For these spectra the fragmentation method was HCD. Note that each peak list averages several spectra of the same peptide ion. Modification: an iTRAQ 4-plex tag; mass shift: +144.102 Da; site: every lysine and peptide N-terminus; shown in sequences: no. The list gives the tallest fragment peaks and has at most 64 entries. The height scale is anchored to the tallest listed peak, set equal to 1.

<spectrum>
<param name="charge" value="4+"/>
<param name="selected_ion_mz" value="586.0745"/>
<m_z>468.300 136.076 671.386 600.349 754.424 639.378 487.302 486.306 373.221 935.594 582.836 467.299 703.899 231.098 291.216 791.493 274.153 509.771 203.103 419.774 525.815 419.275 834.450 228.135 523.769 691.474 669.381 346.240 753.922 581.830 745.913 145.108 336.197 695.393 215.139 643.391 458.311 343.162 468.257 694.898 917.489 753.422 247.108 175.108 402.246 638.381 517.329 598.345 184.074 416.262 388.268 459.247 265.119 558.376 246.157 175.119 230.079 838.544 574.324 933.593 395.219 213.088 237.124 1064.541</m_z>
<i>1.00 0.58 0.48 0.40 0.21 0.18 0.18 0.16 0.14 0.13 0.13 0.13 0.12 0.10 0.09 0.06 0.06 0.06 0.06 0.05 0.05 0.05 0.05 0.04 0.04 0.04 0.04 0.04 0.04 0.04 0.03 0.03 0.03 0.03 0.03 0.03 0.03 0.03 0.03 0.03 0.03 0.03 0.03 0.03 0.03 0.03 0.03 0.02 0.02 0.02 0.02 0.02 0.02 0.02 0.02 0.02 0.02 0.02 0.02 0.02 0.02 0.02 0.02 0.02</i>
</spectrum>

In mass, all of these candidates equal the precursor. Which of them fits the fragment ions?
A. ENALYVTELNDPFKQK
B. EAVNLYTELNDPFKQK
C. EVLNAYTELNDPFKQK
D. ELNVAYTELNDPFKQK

Best fit: C

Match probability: 0.99
Peak labels:
  136.076 immonium Y
  145.108 whole tag
  203.103 internal TE-CO
  213.088 internal DP
  228.135 internal LN
  230.079 internal ND
  231.098 internal TE
  237.124 internal YT-CO
  246.157 a1
  247.108 internal YT-H2O
  265.119 internal YT
  274.153 b1
  291.216 y1
  343.162 internal LND
  346.240 y3^2+
  373.221 b2
  402.246 y2-NH3
  419.275 y2
  419.774 y4^2+
  458.311 a3
  468.300 y5^2+
  486.306 b3
  517.329 internal PFK
  525.815 y6^2+
  574.324 y7-NH3^2+
  582.836 y7^2+
  600.349 b4
  639.378 y8^2+
  643.391 a5
  671.386 b5
  691.474 y3
  694.898 y9-H2O^2+
  695.393 y9-NH3^2+
  703.899 y9^2+
  745.913 y10-NH3^2+
  754.424 y10^2+
  834.450 b6
  838.544 y4
  917.489 b7-H2O
  935.594 y5
  1064.541 b8